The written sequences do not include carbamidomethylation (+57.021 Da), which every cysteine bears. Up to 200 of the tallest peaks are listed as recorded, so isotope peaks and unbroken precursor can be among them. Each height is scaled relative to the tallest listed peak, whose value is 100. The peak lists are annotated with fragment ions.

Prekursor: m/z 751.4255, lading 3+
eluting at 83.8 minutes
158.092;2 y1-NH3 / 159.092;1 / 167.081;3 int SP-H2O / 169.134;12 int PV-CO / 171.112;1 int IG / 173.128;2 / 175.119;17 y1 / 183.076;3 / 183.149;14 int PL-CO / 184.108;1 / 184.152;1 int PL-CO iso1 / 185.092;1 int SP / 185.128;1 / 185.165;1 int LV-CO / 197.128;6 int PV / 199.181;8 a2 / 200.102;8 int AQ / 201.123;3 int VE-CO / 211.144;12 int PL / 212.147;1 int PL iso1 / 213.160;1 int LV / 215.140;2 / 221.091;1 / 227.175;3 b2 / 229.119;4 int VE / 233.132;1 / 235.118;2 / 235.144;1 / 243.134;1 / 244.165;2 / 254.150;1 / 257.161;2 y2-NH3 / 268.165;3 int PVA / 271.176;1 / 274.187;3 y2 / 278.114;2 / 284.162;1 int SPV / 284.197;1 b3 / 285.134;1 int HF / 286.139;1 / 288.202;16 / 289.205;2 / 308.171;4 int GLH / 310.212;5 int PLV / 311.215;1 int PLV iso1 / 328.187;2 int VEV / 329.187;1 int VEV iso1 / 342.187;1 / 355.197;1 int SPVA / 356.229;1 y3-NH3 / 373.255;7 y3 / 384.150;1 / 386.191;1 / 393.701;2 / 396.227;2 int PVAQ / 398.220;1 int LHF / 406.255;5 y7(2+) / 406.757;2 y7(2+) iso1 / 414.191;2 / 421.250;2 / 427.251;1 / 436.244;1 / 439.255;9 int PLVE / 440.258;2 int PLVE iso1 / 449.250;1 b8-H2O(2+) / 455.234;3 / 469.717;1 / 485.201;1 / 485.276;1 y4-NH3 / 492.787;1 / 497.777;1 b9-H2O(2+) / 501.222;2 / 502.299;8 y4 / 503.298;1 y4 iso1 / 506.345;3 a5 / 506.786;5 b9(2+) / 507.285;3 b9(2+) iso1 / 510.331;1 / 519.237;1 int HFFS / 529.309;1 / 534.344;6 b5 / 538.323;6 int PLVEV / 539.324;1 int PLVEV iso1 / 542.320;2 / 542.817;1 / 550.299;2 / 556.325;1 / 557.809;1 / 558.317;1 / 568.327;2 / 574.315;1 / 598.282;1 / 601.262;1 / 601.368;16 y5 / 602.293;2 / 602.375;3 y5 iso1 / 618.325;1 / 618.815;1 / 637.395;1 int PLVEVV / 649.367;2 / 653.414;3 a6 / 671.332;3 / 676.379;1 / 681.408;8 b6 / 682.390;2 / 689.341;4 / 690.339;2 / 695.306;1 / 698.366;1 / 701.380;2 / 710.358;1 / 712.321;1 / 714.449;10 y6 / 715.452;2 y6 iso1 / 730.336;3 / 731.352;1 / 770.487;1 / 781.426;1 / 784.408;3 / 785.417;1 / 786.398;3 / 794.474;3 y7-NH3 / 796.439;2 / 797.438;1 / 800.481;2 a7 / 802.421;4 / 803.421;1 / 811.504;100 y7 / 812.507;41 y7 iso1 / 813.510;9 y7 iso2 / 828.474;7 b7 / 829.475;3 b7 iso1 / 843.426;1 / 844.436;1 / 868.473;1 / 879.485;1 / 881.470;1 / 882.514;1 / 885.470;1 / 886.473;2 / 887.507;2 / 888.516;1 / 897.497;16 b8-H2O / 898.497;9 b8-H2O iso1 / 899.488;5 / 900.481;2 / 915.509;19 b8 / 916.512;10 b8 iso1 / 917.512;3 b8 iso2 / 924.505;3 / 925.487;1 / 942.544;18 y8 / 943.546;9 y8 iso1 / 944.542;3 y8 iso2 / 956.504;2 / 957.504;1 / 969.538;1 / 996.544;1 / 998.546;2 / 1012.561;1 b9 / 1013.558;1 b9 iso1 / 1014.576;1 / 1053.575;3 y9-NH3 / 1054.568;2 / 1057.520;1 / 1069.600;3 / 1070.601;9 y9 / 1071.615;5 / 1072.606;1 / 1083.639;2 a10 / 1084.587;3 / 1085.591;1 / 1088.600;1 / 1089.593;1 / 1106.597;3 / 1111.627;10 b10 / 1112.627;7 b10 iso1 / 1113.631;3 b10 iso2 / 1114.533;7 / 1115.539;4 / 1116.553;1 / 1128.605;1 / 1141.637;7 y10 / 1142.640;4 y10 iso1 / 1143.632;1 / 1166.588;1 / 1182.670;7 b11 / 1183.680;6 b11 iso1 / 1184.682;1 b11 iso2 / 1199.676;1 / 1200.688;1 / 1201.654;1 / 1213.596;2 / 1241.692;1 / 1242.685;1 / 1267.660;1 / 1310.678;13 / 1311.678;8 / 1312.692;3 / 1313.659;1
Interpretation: LIGLHFFSPVAQMPLVEVVR
P(correct): 99%
Also possible: none in contention
Formula: C107H170N26O25S
Precursor mass error: -0.2 ppm
Explained intensity: 72%
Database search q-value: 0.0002
Protein match: enoyl-CoA hydratase (SAMN04488557_4121, A0A1I7NWQ2)
Precursor neutral mass: 2251.255 Da
Residues whose order the peaks leave open: L4-H5

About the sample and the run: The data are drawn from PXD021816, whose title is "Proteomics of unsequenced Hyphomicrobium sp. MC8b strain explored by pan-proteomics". Sample species: Hyphomicrobium sp. MC8b. Recorded for this sample: strain: MC8b; material: cells; medium: mineral minimal medium; time: exponential phase; genome: PRJEB40967. For digestion, trypsin was used. Instrument for these spectra: Q Exactive HF.